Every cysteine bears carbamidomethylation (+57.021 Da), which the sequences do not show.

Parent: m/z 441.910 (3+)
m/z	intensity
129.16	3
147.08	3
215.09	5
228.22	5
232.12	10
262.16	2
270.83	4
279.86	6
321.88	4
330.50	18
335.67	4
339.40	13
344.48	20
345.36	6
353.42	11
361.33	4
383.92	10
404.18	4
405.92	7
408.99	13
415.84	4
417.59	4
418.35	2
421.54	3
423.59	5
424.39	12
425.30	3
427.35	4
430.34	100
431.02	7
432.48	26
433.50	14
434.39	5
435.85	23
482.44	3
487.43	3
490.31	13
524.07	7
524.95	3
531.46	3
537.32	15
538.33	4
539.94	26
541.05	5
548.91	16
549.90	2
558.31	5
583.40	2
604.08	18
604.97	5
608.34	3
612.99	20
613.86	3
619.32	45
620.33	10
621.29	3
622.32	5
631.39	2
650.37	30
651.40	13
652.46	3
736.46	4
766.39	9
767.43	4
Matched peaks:
* 147.08 = y_1
* 228.22 = b_2
* 279.86 = b_5(2+)
* 353.42 = b_6(2+)
* 361.33 = y_3
* 383.92 = y_6(2+)
* 408.99 = b_7-H2O(2+) or y_10(3+)
* 490.31 = y_4
* 539.94 = y_9-H2O(2+)
* 548.91 = y_9(2+)
* 558.31 = b_5
* 612.99 = y_10(2+)
* 619.32 = y_5
* 620.33 = y_5 iso1
* 766.39 = y_6
* 767.43 = y_6 iso1
First choice: VKTQTFEETIK (0.99)
Bond coverage: 7 of 10; Precursor neutral mass: 1322.708 Da

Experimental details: Source organism: Magallana gigas. Proteolysis was carried out with trypsin. Fragments were measured at unit resolution, so match them within 0.5 m/z.